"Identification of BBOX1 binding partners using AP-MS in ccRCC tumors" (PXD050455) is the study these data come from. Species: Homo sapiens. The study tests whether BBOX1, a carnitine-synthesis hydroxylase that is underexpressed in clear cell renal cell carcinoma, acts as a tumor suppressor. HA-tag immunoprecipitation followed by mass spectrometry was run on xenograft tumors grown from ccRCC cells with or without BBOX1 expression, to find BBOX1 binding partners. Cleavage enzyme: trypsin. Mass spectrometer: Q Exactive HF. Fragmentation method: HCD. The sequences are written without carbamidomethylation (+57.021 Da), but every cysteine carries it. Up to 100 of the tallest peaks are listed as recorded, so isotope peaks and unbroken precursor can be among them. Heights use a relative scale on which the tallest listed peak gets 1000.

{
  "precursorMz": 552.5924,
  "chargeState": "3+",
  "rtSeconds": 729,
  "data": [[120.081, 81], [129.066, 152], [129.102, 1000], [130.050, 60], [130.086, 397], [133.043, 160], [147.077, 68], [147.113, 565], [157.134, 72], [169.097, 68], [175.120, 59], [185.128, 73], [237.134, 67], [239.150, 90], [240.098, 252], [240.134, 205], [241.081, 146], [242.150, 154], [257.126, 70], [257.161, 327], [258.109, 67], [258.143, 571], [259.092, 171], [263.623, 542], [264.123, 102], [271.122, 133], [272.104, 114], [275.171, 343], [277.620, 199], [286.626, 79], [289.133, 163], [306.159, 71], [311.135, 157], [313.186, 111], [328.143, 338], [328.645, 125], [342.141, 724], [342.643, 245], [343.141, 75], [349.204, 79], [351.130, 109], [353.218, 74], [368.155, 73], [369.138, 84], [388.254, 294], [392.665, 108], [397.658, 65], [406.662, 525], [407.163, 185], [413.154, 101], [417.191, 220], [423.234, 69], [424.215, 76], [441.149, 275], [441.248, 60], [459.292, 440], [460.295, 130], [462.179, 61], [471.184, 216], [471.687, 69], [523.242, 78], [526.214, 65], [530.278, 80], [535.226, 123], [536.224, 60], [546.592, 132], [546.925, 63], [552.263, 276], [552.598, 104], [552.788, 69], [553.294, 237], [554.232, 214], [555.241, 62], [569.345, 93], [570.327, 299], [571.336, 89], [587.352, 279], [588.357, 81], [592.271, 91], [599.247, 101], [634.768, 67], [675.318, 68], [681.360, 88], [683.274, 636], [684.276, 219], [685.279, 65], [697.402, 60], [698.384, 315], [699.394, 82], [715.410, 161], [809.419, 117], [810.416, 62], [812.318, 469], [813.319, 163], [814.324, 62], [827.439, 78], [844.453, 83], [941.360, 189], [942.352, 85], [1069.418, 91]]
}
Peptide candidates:
  CKQLEEEQQALQK, carrying an aluminium ion in place of three protons (+23.958 Da) at an undetermined site - 90%
Protein match: Tropomyosin beta chain (TPM2, P07951)
Labelled peaks: y_1-H2O 129.102; b_5^2+ 342.141; b_5 683.274; y_2-NH3 258.143; y_1 147.113; b_6^2+ 406.662; b_6 812.318; y_4 459.292; y_1-NH3 130.086; y_2 275.171; y_2-H2O 257.161; y_6-NH3 698.384; y_5-NH3 570.327; y_3 388.254; y_5 587.352; int EQ-H2O 240.098; b_5^2+ isotope 342.643; b_3 417.191; b_5 isotope 684.276; b_7^2+ 471.184; b_7 941.360; b_6^2+ isotope 407.163; int EE 259.092; b_2 289.133; b_6 isotope 813.319; y_6 715.410; a_1 133.043; int QL 242.150; int EE-H2O 241.081; b_2-H2O 271.122; prec-H2O^3+ 546.592; y_4 isotope 460.295; b_2-NH3 272.104; int QAL 313.186; b_9^2+ 599.247; b_8 1069.418; y_5-NH3 isotope 571.336; y_7 844.453; y_5 isotope 588.357; b_4 530.278; int KQLE(+23.96) 523.242; b_5^2+ 2nd isotope 343.141; int AL 185.128; int AL-CO 157.134; b_4-NH3^2+ 257.126; b_7^2+ isotope 471.687; y_11-H2O^2+ 675.318; int EQ 258.109; b_6-H2O^2+ 397.658; b_5 2nd isotope 685.279; prec-H2O^3+ isotope 546.925; b_6 2nd isotope 814.324; b_7-H2O^2+ 462.179; int QQAL 441.248